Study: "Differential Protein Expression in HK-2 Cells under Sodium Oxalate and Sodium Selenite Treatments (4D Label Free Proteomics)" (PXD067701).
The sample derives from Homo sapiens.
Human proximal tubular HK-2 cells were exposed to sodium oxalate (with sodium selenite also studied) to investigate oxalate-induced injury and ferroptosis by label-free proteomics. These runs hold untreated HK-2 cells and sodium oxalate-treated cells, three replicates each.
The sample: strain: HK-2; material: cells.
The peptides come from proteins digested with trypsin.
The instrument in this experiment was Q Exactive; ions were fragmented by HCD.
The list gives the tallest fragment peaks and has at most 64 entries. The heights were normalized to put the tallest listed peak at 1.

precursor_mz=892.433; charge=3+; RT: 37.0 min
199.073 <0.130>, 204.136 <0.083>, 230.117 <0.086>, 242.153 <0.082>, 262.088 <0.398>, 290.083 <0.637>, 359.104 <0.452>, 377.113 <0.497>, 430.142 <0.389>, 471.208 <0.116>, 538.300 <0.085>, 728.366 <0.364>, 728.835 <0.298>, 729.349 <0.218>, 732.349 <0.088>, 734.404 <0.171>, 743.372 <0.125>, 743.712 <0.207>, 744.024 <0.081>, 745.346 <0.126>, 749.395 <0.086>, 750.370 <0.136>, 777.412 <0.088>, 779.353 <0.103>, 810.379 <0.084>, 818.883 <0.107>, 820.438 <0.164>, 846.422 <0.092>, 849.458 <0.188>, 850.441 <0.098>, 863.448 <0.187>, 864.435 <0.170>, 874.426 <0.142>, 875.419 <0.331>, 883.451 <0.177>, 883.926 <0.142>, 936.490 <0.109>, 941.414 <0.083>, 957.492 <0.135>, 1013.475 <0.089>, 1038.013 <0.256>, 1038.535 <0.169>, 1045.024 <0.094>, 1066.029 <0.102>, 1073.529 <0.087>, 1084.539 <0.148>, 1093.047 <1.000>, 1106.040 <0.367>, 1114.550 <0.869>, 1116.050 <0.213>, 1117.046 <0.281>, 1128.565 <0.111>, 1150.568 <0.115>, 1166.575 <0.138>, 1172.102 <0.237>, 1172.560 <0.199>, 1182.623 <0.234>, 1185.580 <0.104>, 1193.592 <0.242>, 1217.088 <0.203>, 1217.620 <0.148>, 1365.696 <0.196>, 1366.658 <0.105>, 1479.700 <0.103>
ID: C(+57.02)ESAPGC(+57.02)GVWQRPVIDNPNYK(+43.01)GK
Chance of being right: 35%
Runners-up: -
Identified fragments:
199.073 <0.130> = ?, 204.136 <0.083> = y2+, 230.117 <0.086> = ?, 242.153 <0.082> = ?, 262.088 <0.398> = a2+, 290.083 <0.637> = b2+, 359.104 <0.452> = b3-H2O+, 377.113 <0.497> = b3+, 430.142 <0.389> = b4-H2O+, 471.208 <0.116> = ?, 538.300 <0.085> = y4+, 728.366 <0.364> = ?, 728.835 <0.298> = ?, 729.349 <0.218> = ?, 732.349 <0.088> = ?, 734.404 <0.171> = ?, 743.372 <0.125> = ?, 743.712 <0.207> = ?, 744.024 <0.081> = ?, 745.346 <0.126> = ?, 749.395 <0.086> = y6+, 750.370 <0.136> = ?, 777.412 <0.088> = y13-H2O++, 779.353 <0.103> = ?, 810.379 <0.084> = ?, 818.883 <0.107> = ?, 820.438 <0.164> = ?, 846.422 <0.092> = y7-NH3+, 849.458 <0.188> = ?, 850.441 <0.098> = ?, 863.448 <0.187> = y7+, 864.435 <0.170> = ?, 874.426 <0.142> = ?, 875.419 <0.331> = ?, 883.451 <0.177> = ?, 883.926 <0.142> = ?, 936.490 <0.109> = ?, 941.414 <0.083> = ?, 957.492 <0.135> = y16++, 1013.475 <0.089> = ?, 1038.013 <0.256> = ?, 1038.535 <0.169> = ?, 1045.024 <0.094> = ?, 1066.029 <0.102> = y18++, 1073.529 <0.087> = y9-H2O+, 1084.539 <0.148> = ?, 1093.047 <1.000> = ?, 1106.040 <0.367> = y19-NH3++, 1114.550 <0.869> = y19++, 1116.050 <0.213> = ?, 1117.046 <0.281> = ?, 1128.565 <0.111> = ?, 1150.568 <0.115> = ?, 1166.575 <0.138> = ?, 1172.102 <0.237> = ?, 1172.560 <0.199> = ?, 1182.623 <0.234> = ?, 1185.580 <0.104> = ?, 1193.592 <0.242> = y21++, 1217.088 <0.203> = ?, 1217.620 <0.148> = ?, 1365.696 <0.196> = ?, 1366.658 <0.105> = ?, 1479.700 <0.103> = ?